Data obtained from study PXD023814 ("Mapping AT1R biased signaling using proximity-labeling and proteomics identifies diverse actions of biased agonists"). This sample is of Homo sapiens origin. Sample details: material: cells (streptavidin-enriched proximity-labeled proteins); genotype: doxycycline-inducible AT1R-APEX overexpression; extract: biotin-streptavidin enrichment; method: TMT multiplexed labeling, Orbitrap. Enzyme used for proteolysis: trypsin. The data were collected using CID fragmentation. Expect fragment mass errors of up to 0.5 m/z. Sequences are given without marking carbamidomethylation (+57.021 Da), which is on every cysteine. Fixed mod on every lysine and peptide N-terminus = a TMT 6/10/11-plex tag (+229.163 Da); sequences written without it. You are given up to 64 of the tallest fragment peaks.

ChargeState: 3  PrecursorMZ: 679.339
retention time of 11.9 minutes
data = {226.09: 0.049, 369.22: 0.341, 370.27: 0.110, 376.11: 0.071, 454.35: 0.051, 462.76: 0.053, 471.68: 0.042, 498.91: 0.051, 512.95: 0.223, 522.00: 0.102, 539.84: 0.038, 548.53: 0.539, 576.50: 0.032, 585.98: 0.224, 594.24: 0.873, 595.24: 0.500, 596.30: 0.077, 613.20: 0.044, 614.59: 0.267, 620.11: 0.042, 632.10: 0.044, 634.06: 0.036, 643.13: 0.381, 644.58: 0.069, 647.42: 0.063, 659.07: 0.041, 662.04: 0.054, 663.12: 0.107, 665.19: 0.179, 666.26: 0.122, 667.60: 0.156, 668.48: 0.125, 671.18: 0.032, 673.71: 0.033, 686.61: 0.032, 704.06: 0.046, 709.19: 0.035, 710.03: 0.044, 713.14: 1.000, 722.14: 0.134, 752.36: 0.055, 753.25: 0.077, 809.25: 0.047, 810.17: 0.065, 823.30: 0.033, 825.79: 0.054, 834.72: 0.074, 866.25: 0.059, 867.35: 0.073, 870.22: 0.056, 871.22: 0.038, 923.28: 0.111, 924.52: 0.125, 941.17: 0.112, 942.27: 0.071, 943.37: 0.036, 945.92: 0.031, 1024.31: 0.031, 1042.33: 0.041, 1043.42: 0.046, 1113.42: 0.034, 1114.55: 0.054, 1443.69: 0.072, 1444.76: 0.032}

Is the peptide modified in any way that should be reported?
No, none.

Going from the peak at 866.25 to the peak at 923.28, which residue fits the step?
The two peaks differ by 57.03; this matches glycine (G), residue mass 57.02.

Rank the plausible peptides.
GPGAGGDEATAGGGSAPQPPR (confident)

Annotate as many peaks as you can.
y3 at 369.22, y3 M+1 at 370.27, b10++ at 522.00, y12++ at 548.53, b12++ at 585.98, y5 at 594.24, b13++ at 614.59, b14++ at 643.13, y6 at 665.19, b16-H2O++ or a7 at 713.14, b16++ at 722.14, y7 at 752.36, y8 at 809.25, y9 at 866.25, b8 at 870.22, b8 M+1 at 871.22, y10 at 923.28, b9 at 941.17, b9 M+1 at 942.27, b10-H2O at 1024.31, b10 at 1042.33, b11 at 1113.42

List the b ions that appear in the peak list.
b8, b9, b10, b11, b12, b13, b14 and b16.